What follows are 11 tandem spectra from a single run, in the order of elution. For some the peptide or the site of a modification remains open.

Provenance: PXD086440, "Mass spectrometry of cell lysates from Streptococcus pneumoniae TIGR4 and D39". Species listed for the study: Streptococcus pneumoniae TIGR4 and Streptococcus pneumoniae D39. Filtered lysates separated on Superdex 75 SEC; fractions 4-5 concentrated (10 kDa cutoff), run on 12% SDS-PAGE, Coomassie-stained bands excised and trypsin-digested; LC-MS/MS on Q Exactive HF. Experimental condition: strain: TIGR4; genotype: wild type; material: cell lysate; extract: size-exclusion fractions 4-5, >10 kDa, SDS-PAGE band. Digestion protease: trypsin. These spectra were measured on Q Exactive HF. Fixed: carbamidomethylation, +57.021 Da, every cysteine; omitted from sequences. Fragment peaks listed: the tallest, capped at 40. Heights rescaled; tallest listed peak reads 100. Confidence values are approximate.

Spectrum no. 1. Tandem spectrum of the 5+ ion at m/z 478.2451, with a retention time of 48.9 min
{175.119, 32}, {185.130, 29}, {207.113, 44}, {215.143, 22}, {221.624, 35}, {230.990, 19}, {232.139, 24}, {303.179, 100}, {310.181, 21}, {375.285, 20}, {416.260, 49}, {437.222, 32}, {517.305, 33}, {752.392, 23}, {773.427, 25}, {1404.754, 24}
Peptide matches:
  YANLDKEQLHDKNETATIAGR [0.90]
Assigned peaks:
| m/z | ion |
|---|---|
| 175.119 | y1 |
| 232.139 | y2 |
| 303.179 | y3 |
| 416.260 | y4 |
| 517.305 | y5 |
| 207.113 | a2 |
| 185.130 | IA internal |

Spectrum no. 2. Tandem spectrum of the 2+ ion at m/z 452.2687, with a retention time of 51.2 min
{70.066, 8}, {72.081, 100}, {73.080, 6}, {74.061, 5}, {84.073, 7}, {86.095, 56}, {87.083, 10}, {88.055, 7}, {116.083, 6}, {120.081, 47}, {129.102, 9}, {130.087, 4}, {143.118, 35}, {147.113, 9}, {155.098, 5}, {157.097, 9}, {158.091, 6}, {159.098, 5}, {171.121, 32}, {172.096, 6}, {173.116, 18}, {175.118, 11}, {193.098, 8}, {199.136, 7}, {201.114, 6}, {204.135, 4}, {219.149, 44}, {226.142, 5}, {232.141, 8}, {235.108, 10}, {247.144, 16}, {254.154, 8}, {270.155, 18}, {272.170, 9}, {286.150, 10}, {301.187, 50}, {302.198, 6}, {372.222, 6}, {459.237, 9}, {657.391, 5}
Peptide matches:
  FVVVSAPGK [0.99]
Assigned peaks:
| m/z | ion |
|---|---|
| 147.113 | y1 |
| 204.135 | y2 |
| 301.187 | y3 |
| 372.222 | y4 |
| 657.391 | y7 |
| 247.144 | b2 |
| 129.102 | y1-18 |
| 130.087 | y1-17 |
| 219.149 | a2 |
| 70.066 | imm(P) |
| 72.081 | imm(V) |
| 120.081 | imm(F) |

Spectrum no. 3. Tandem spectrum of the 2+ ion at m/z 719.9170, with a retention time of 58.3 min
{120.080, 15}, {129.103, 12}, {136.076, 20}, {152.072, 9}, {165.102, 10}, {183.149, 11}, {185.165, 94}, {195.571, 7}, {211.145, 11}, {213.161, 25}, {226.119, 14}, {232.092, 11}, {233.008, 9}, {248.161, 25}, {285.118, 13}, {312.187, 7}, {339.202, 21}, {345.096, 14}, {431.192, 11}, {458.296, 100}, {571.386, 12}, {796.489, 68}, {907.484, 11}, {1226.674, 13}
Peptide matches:
  VISGSAQPQLPITK [0.90]
Assigned peaks:
| m/z | ion |
|---|---|
| 248.161 | y2 |
| 458.296 | y4 |
| 571.386 | y5 |
| 796.489 | y7 |
| 1226.674 | y12 |
| 213.161 | b2 |
| 129.103 | y1-18 |
| 339.202 | b4-18 |
| 185.165 | a2 |
| 183.149 | LP-28 internal |
| 211.145 | LP internal |
| 226.119 | QP internal |
| 232.092 | SGS internal |

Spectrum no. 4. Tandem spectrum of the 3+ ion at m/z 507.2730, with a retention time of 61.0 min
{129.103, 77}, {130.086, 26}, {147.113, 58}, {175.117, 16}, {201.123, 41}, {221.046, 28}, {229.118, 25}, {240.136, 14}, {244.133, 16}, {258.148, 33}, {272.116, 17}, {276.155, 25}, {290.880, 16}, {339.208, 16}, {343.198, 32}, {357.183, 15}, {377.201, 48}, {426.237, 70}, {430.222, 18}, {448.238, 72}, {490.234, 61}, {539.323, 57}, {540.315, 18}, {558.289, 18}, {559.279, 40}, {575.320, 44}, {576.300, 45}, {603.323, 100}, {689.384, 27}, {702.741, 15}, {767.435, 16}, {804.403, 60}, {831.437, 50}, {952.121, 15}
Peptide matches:
  KDVM[Oxidation]LLDLQATEK [0.99]
Assigned peaks:
| m/z | ion |
|---|---|
| 147.113 | y1 |
| 276.155 | y2 |
| 377.201 | y3 |
| 448.238 | y4 |
| 576.300 | y5 |
| 689.384 | y6 |
| 804.403 | y7 |
| 244.133 | b2 |
| 343.198 | b3 |
| 490.234 | b4 |
| 603.323 | b5 |
| 831.437 | b7 |
| 129.103 | y1-18 |
| 130.086 | y1-17 |
| 258.148 | y2-18 |
| 430.222 | y4-18 |
| 558.289 | y5-18 |
| 559.279 | y5-17 |
| 426.237 | b4-64 |
| 539.323 | b5-64 |
| 767.435 | b7-64 |
| 575.320 | a5 |
| 201.123 | LD-28 internal |
| 229.118 | LD internal |

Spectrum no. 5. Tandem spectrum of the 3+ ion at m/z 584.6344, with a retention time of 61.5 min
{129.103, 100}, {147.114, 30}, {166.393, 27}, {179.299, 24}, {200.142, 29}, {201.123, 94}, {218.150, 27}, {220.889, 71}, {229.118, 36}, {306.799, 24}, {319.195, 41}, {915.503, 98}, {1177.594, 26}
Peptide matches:
  VEEM[Oxidation]GFKPLTDAVTAK [0.90]
Assigned peaks:
| m/z | ion |
|---|---|
| 147.114 | y1 |
| 218.150 | y2 |
| 319.195 | y3 |
| 915.503 | y9 |
| 229.118 | b2 |
| 129.103 | y1-18 |
| 201.123 | a2 |

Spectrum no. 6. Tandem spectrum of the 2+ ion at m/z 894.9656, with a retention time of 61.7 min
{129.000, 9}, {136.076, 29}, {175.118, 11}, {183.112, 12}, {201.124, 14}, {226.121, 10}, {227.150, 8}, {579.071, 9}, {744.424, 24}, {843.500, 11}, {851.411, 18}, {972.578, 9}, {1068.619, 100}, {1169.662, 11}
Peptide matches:
  EVYNNTPQVNQITLR [0.90]
Assigned peaks:
| m/z | ion |
|---|---|
| 175.118 | y1 |
| 744.424 | y6 |
| 843.500 | y7 |
| 1068.619 | y9 |
| 1169.662 | y10 |
| 201.124 | a2 |
| 136.076 | imm(Y) |

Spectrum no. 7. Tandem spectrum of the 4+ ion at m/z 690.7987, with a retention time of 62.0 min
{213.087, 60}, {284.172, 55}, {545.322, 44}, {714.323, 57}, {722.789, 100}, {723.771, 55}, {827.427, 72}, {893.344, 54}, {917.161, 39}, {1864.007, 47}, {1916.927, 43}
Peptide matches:
  DAEHNYYHWNNYNPDIDSEVHK [0.60]
Assigned peaks:
| m/z | ion |
|---|---|
| 284.172 | y2 |
| 827.427 | y7 |
| 893.344 | b7 |
| 722.789 | b11^2 |
| 213.087 | PD internal |

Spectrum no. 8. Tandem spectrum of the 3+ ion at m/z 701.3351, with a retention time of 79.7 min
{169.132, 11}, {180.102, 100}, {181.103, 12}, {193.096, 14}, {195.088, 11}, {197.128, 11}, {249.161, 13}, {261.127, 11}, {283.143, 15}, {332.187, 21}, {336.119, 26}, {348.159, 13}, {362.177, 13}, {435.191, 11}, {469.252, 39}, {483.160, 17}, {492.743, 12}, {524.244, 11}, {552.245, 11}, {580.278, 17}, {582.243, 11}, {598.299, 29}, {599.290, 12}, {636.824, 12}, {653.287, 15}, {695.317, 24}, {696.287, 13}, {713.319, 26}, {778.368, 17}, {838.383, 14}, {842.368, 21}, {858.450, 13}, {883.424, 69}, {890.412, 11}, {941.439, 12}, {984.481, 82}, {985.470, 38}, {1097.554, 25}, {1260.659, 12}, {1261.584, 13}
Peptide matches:
  LM[Oxidation]GYDVFYLTGLDEHGQK [0.99]
Assigned peaks:
| m/z | ion |
|---|---|
| 332.187 | y3 |
| 469.252 | y4 |
| 598.299 | y5 |
| 713.319 | y6 |
| 883.424 | y8 |
| 984.481 | y9 |
| 492.743 | y9^2 |
| 1097.554 | y10 |
| 261.127 | b2 |
| 695.317 | b6 |
| 842.368 | b7 |
| 580.278 | y5-18 |
| 696.287 | y6-17 |
| 348.159 | y6-18^2 |
| 197.128 | b2-64 |
| 941.439 | b8-64 |
| 195.088 | HG internal |
| 336.119 | GYD internal |
| 435.191 | GYDV internal |

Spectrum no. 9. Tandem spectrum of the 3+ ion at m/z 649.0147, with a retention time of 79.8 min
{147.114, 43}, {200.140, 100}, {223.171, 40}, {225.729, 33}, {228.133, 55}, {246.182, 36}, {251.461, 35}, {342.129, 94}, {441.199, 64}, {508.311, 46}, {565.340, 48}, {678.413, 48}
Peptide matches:
  NITPEDVAVAQELGYVVK [0.90]
Assigned peaks:
| m/z | ion |
|---|---|
| 147.114 | y1 |
| 246.182 | y2 |
| 508.311 | y4 |
| 565.340 | y5 |
| 678.413 | y6 |
| 228.133 | b2 |
| 200.140 | a2 |
| 342.129 | PED internal |
| 441.199 | PEDV internal |

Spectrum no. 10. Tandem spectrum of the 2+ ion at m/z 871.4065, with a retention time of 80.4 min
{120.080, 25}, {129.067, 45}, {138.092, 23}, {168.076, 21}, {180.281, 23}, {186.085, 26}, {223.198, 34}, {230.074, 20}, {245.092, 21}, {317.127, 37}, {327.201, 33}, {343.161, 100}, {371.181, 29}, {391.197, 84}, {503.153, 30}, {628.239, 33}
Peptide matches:
  QGMVNDLNAFFNPM[Oxidation]K [0.60]
Assigned peaks:
| m/z | ion |
|---|---|
| 391.197 | y3 |
| 186.085 | b2 |
| 317.127 | b3 |
| 327.201 | y3-64 |
| 168.076 | b2-18 |
| 628.239 | b6-17 |
| 343.161 | NDL internal |
| 120.080 | imm(F) |

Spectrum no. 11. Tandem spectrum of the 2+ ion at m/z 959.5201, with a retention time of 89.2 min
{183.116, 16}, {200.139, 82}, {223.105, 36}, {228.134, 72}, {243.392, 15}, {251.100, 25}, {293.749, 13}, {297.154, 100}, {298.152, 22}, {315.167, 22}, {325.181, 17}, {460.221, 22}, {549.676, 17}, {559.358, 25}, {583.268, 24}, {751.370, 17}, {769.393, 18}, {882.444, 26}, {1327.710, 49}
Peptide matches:
  NISYLPINEESVLLWK [0.90]
Assigned peaks:
| m/z | ion |
|---|---|
| 559.358 | y4 |
| 1327.710 | y11 |
| 228.134 | b2 |
| 315.167 | b3 |
| 297.154 | b3-18 |
| 460.221 | b4-18 |
| 200.139 | a2 |
| 583.268 | PINEE internal |